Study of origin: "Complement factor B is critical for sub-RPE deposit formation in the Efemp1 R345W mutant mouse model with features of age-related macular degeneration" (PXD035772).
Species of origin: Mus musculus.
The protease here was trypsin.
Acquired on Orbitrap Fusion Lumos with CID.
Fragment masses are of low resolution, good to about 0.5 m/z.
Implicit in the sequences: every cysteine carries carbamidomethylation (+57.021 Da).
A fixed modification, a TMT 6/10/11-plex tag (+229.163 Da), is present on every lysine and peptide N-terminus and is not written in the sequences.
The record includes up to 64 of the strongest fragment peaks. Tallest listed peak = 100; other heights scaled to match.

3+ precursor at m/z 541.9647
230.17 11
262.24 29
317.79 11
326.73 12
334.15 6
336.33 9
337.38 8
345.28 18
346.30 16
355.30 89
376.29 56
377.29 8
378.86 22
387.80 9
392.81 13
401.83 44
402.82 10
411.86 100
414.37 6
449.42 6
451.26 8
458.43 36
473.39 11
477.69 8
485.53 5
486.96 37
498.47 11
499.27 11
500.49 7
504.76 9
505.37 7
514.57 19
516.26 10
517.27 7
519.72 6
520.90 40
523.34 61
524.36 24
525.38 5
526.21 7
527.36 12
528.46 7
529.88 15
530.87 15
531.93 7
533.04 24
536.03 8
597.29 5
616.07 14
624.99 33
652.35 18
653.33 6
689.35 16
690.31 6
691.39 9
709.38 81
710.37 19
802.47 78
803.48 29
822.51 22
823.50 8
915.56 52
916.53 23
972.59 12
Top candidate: GPDW(kyn)ILGEM(ox)K
Chance of being right: 0.90
Mods: oxidation to kynurenine on W4 and oxidation on M9 | Molecular formula: C67[13C]8H120N14[15N]2O21S | Mass error: -1.3 ppm | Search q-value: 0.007 | Protein: NADH dehydrogenase [ubiquinone] flavoprotein 1, mitochondrial (Ndufv1, Q91YT0) | Observed mass: 1622.872 Da | Residues whose order the peaks leave open: G1-D3
Assigned peaks: 262.24 y2(2+), 326.73 y3(2+), 355.30 y4(2+), 376.29 y1, 377.29 y1+i, 392.81 b5-18(2+), 401.83 b5(2+), 411.86 y5(2+), 449.42 b6-18(2+), 458.43 b6(2+), 486.96 b7(2+), 499.27 b3, 505.37 y2-18, 523.34 y2, 524.36 y2+i, 536.03 precursor-18(3+), 616.07 b9-18(2+), 624.99 b9(2+), 652.35 y3, 653.33 y3+i, 689.35 b4, 690.31 b4+i, 691.39 y4-18, 709.38 y4, 710.37 y4+i, 802.47 b5, 803.48 b5+i, 822.51 y5, 823.50 y5+i, 915.56 b6, 916.53 b6+i, 972.59 b7